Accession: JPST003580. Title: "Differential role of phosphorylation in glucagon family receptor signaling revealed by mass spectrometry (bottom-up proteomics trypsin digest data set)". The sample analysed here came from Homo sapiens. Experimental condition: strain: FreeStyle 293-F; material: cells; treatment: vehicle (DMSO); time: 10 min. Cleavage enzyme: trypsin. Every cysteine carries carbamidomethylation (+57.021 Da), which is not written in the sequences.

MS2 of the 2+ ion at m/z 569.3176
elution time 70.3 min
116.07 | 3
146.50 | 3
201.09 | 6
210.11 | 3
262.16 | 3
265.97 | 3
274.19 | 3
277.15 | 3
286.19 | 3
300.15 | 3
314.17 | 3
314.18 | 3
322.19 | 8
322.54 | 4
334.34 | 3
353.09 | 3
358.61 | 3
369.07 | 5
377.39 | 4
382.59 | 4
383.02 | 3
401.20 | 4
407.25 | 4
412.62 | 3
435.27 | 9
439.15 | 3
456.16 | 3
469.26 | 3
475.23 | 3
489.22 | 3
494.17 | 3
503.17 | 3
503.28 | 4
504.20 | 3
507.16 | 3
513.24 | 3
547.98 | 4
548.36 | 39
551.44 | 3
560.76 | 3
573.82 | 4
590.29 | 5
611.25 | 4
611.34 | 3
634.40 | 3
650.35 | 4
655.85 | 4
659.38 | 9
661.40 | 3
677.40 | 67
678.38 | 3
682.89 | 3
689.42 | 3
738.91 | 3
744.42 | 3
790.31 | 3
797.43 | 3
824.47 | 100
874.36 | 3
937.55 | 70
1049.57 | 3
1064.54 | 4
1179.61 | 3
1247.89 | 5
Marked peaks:
y2+: 322.19
y3+: 435.27
y4+: 548.36
y5+: 677.40
y6+: 824.47
y7+: 937.55
b2+: 201.09
b3+: 314.17
b5+: 590.29
y5-H2O+: 659.38
y8-NH3+: 1049.57
int LFEL: 503.28
Matches:
1) AELFELLFR	99%
PTMs: none
Calculated mass: 1136.6230 Da
Error: -2.1 ppm
Backbone bonds with an ion: 6 of 8
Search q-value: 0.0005
Residues whose order the peaks leave open: A1-E2, F8-R9